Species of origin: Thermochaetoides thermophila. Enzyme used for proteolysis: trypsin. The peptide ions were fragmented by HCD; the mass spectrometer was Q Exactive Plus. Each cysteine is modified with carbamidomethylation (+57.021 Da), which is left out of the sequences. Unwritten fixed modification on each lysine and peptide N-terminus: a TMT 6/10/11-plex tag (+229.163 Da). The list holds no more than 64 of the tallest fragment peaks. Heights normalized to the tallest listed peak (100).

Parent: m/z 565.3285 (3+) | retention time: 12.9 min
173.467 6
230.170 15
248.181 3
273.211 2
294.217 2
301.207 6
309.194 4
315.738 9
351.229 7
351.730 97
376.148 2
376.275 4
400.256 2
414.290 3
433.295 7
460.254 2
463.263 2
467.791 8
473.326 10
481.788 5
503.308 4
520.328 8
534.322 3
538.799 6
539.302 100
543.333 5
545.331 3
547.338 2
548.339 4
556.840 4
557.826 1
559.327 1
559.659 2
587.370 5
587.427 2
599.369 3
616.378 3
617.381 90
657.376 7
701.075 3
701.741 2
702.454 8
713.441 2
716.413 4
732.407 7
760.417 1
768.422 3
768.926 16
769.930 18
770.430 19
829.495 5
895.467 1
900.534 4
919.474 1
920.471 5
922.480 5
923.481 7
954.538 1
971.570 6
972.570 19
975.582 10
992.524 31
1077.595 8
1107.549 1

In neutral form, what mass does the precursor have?
Neutral mass = 3 × (m/z − 1.00728) = 1692.964 Da.

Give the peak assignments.
  539.302 b5^2
  351.730 b2^2
  617.381 y4
  992.524 y7
  230.170 whole tag
  1077.595 b5
  520.328 y3
  702.454 b2
  732.407 y5
  433.295 y2
  481.788 b4^2
  376.275 y1
  309.194 y4^2
  599.369 y4-18
  559.659 parent-18^3+i
  587.427 b1
  294.217 b1^2
  400.256 b3^2
  376.148 internal DPY
  895.467 y6
  1107.549 y8
  559.327 parent-18^3

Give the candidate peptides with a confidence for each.
KDPYDPSGK, probability 99%

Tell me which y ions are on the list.
y1, y2, y3, y4, y5, y6, y7 and y8.